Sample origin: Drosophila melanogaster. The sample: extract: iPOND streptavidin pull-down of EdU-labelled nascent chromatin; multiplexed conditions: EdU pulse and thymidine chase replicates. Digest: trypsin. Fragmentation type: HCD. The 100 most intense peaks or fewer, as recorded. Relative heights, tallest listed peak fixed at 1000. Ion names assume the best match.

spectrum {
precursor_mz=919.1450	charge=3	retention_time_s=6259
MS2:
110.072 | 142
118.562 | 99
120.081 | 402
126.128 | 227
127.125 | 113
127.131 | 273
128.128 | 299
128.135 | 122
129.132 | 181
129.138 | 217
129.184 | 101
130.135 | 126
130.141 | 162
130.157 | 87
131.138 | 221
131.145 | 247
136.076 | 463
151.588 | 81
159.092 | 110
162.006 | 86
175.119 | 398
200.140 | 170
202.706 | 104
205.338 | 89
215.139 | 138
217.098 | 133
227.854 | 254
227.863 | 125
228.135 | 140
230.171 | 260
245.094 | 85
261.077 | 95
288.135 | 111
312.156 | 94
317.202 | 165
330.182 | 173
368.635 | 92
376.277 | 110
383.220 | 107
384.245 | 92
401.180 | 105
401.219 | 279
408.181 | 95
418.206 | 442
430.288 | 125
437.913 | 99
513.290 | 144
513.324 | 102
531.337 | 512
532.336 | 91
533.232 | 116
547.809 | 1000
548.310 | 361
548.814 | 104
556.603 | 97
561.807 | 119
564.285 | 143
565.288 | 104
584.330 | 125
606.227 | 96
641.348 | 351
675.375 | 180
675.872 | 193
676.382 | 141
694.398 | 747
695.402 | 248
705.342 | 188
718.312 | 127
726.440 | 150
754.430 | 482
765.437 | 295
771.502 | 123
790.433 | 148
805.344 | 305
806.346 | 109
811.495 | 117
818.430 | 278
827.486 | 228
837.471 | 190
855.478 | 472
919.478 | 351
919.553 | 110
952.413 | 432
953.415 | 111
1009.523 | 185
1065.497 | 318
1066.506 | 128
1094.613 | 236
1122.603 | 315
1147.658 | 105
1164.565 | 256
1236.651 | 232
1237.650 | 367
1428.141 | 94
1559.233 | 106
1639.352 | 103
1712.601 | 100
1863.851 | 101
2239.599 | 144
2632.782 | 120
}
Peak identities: 120.081 imm. F, 126.128 tag reporter, 127.125 tag reporter, 127.131 tag reporter, 128.128 tag reporter, 128.135 tag reporter, 129.132 tag reporter, 129.138 tag reporter, 130.135 tag reporter, 130.141 tag reporter, 131.138 tag reporter, 131.145 tag reporter, 136.076 imm. Y, 175.119 y1, 230.171 whole tag, 317.202 b1, 401.180 y3-NH3, 418.206 y3, 430.288 b2, 513.324 b3-H2O, 531.337 b3, 532.336 b3 isotope, 533.232 y4, 694.398 b4, 695.402 b4 isotope, 718.312 y6, 765.437 b5, 805.344 y7, 806.346 y7 isotope, 952.413 y8, 953.415 y8 isotope, 1009.523 b7, 1065.497 y9, 1066.506 y9 isotope, 1094.613 a8, 1122.603 b8, 1164.565 y10, 1236.651 b9
Peptide: (tmt)-SITYAD(-h2o)FINLELVLFSNADNER
Chance of being right: 0.90
Alternatives: -
Formula: C122[13C]4H192N29[15N]O39
Explained intensity: 47%
Cleavages seen: 16 of 21
Source protein: DNA topoisomerase 2 (Top2, P15348)
Taxon: Drosophila melanogaster